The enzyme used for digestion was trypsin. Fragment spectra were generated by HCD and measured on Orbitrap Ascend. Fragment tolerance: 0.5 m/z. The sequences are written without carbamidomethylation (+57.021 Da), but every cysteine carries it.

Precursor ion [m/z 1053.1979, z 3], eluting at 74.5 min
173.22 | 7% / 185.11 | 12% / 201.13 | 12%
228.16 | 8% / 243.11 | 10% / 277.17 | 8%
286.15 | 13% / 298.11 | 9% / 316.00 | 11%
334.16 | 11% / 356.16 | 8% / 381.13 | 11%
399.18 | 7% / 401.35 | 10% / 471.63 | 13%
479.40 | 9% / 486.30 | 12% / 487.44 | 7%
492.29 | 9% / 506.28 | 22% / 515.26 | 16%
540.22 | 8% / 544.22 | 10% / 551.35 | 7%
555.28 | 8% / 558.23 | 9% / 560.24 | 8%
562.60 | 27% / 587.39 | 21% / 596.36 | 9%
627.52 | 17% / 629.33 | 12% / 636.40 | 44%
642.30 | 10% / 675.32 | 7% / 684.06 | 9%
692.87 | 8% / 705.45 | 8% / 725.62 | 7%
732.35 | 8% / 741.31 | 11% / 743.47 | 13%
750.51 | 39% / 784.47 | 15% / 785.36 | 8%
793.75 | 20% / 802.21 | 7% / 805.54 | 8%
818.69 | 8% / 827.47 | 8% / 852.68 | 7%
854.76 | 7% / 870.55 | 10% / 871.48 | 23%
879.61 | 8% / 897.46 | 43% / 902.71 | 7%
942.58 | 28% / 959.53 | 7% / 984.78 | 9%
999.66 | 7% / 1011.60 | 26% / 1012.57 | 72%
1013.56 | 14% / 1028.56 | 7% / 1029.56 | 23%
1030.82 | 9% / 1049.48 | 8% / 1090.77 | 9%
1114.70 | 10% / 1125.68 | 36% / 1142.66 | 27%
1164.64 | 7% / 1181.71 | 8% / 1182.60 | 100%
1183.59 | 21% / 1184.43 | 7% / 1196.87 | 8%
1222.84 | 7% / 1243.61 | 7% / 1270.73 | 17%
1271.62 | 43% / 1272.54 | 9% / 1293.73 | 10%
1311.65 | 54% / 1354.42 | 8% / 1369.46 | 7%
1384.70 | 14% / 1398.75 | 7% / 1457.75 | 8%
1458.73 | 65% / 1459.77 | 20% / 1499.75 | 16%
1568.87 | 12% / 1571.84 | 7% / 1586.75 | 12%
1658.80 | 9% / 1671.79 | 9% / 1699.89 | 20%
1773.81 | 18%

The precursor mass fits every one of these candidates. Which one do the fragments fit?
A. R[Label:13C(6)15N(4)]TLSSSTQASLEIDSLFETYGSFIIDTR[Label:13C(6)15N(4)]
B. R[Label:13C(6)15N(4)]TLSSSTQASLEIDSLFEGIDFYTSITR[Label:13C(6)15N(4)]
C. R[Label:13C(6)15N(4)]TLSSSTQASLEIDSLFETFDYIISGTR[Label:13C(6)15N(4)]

Selected: B, R[Label:13C(6)15N(4)]TLSSSTQASLEIDSLFEGIDFYTSITR[Label:13C(6)15N(4)].

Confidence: 99%
Marked peaks: 185.11 -> y1 | 286.15 -> y2 | 399.18 -> y3 | 486.30 -> y4 | 515.26 -> b10(2+) | 555.28 -> b5 | 587.39 -> y5 | 636.40 -> b12(2+) | 642.30 -> b6 | 692.87 -> b13(2+) | 732.35 -> y6-H2O | 743.47 -> b7 | 750.51 -> y6 or b14(2+) | 871.48 -> b8 | 897.46 -> y7 | 942.58 -> b9 | 999.66 -> y17-H2O(2+) | 1011.60 -> b10-H2O | 1012.57 -> y8 | 1013.56 -> y8 M+1 | 1029.56 -> b10 | 1125.68 -> y9 | 1142.66 -> b11 | 1164.64 -> y10-H2O | 1182.60 -> y10 | 1183.59 -> y10 M+1 | 1243.61 -> a12 | 1271.62 -> b12 | 1272.54 -> b12 M+1 | 1311.65 -> y11 | 1384.70 -> b13 | 1458.73 -> y12 | 1459.77 -> y12 M+1 | 1499.75 -> b14 | 1571.84 -> y13 | 1586.75 -> b15 | 1658.80 -> y14 | 1699.89 -> b16 | 1773.81 -> y15